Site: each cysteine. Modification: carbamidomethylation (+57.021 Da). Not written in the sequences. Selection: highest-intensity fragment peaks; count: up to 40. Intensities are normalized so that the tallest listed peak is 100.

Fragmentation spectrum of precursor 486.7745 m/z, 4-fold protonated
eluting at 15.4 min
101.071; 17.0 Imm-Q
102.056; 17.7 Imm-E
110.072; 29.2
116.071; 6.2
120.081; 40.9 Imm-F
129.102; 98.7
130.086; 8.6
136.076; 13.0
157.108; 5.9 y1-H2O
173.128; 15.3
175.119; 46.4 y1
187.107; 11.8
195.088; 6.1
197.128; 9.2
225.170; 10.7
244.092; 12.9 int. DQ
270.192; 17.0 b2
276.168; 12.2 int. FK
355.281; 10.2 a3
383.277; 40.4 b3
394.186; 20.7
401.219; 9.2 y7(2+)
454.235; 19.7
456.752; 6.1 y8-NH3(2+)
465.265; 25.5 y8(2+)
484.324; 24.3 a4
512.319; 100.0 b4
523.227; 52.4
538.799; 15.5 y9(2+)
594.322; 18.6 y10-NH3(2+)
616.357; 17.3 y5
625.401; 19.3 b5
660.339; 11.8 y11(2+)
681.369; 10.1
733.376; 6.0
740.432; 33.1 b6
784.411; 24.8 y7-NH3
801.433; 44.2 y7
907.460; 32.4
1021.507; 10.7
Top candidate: RILELDQFKGQQGQKR
Confidence: 0.99
Modifications: none
Elemental formula: C84H142N28O25
Mass error: -0.6 ppm
Explained intensity: 61%
Species: Homo sapiens
Measured neutral mass: 1943.069 Da

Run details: Sample source (organism): Homo sapiens. The sample: material: fibroblast cells; treatment: interleukin 1-beta; extract: nuclear protein fraction; method: data-dependent LC-MS/MS, Q Exactive, label-free. Enzyme used for proteolysis: trypsin. Precursor fragmentation: HCD.